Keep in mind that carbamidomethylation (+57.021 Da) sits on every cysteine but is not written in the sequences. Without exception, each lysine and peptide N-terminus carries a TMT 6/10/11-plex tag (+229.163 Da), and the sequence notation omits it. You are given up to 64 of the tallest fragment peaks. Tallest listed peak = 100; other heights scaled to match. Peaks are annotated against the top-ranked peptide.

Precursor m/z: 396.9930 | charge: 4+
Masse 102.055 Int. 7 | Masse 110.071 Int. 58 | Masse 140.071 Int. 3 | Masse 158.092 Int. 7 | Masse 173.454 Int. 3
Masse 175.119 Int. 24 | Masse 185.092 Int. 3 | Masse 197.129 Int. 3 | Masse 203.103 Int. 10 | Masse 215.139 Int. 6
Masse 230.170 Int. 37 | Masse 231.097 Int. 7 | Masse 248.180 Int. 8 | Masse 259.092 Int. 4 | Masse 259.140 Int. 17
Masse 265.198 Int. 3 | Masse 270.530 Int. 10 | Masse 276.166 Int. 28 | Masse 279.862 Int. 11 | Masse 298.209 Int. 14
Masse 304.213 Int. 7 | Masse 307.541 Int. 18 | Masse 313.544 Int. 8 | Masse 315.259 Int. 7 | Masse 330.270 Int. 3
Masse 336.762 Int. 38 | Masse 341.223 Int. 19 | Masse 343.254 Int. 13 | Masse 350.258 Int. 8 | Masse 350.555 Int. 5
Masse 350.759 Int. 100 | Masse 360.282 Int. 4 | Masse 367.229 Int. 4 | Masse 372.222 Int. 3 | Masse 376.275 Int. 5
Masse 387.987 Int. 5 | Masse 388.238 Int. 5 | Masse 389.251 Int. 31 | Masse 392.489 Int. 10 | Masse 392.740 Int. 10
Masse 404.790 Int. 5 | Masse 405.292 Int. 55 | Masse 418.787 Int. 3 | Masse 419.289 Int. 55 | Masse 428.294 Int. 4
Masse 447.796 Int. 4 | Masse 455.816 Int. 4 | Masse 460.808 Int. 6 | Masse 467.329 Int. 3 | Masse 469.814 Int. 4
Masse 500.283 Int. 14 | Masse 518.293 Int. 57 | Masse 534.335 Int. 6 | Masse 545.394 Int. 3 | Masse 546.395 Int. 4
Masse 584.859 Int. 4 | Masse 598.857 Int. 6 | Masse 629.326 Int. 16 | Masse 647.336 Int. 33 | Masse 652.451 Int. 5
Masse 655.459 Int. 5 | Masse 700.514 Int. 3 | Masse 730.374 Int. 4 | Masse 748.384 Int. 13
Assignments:
175.119 y1
276.166 y2
389.251 y3
518.293 y4
647.336 y5
748.384 y6
343.254 b1
700.514 b2
350.759 b2^2
419.289 b3^2
279.862 b3^3
469.814 b4^2
313.544 b4^3
534.335 b5^2
598.857 b6^2
158.092 y1-NH3
259.140 y2-NH3
372.222 y3-NH3
500.283 y4-H2O
629.326 y5-H2O
730.374 y6-H2O
460.808 b4-H2O^2
315.259 a1
392.489 p-H2O^4
392.740 p-NH3^4
197.129 int IT-H2O
203.103 int TE-CO
215.139 int IT
231.097 int TE
259.092 int EE
102.055 imm. E
110.071 imm. H
230.170 intact tag
Hits:
#1 LKHTEEITR - 99%
Modified residues: only the fixed ones
Molecular formula: C64[13C]8H123N17[15N]2O20
Monoisotopic mass: 1583.9401 Da
Precursor mass error: +1.8 ppm
Share of listed intensity explained: 70%
Bonds covered: 8 of 8
Protein: Dynein regulatory complex subunit 4 (GAS8, O95995)
Position in protein: 165-173
Species: Homo sapiens
Precursor neutral mass: 1583.943 Da

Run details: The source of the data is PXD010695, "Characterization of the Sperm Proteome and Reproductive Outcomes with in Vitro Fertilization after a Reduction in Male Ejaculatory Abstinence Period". The sample material stems from Homo sapiens. Recorded for this sample: material: sperm from semen; clinical group: normal. Proteins were proteolysed with trypsin. Recorded with HCD fragmentation (instrument: Orbitrap Fusion).